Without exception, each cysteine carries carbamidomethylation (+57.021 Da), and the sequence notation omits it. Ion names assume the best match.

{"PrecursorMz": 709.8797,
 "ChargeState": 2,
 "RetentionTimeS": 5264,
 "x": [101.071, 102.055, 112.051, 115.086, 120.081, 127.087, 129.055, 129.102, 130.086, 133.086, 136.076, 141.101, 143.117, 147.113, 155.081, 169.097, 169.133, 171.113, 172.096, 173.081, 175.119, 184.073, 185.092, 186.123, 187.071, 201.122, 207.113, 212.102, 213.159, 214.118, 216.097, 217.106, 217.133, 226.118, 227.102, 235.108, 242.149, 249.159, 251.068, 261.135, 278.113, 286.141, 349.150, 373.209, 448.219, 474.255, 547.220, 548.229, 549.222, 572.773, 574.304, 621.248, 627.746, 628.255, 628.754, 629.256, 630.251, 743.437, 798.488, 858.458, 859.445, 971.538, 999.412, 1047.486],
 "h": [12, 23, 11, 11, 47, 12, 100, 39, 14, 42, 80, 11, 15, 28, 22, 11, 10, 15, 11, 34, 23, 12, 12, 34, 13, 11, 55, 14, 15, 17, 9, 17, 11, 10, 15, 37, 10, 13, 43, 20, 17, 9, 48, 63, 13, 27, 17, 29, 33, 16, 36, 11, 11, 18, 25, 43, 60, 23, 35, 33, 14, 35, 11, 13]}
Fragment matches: 147.113 (y1), 373.209 (y3), 474.255 (y4), 743.437 (y7), 858.458 (y8), 971.538 (y9), 235.108 (b2), 349.150 (b3), 448.219 (b4), 129.102 (y1-H2O), 130.086 (y1-NH3), 207.113 (a2), 286.141 (internal IDG), 102.055 (immonium E), 136.076 (immonium Y)
Interpretation: AYNVIDGIVTPEK 99%
Mods: none; Monoisotopic mass: 1417.7453 Da; Precursor error: -0.3 ppm; Protein: ATP-dependent Clp protease proteolytic subunit (D9Q98_008568, A0A9D4TI77); Position in protein: 265-277; Protein's organism: Chlorella vulgaris; Precursor neutral mass: 1417.745 Da; Residues the ladder does not order: A1-Y2, G7-V9, P11-E12

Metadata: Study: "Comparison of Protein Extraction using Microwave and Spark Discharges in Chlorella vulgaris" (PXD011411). The sample under study is from Chlorella vulgaris. enzyme=trypsin. The fragmentation method was HCD, and the measurements were made on Q Exactive.